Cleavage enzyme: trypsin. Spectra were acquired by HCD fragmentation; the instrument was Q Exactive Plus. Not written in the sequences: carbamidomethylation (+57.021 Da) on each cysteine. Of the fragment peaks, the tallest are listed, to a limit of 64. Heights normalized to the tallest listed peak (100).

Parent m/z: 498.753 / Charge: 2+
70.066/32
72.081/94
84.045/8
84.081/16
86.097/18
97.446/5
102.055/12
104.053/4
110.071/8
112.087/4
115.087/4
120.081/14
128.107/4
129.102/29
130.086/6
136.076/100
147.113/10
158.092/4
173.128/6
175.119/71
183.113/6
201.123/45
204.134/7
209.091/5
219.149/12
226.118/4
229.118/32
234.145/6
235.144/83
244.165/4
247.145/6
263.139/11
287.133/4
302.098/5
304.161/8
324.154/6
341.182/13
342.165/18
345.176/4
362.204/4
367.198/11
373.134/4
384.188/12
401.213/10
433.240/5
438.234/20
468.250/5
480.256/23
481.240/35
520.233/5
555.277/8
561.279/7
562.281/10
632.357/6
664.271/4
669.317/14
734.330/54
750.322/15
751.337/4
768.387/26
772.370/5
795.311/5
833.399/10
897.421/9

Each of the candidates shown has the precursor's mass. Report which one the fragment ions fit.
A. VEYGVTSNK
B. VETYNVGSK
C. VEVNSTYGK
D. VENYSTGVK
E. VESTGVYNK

Chosen: C (VEVNSTYGK). The counts of b and y ions that match are 4 for A, 5 for B, 7 for C, 5 for D and 5 for E.

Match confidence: secure
Fragment annotation:
136.076 imm. Y
72.081 imm. V
201.123 a2
229.118 b2
129.102 y1-H2O
768.387 y7
84.081 imm. K-NH3
669.317 y6
102.055 imm. E
367.198 y3
147.113 y1
84.045 imm. E-H2O
555.277 y5
204.134 y2
130.086 y1-NH3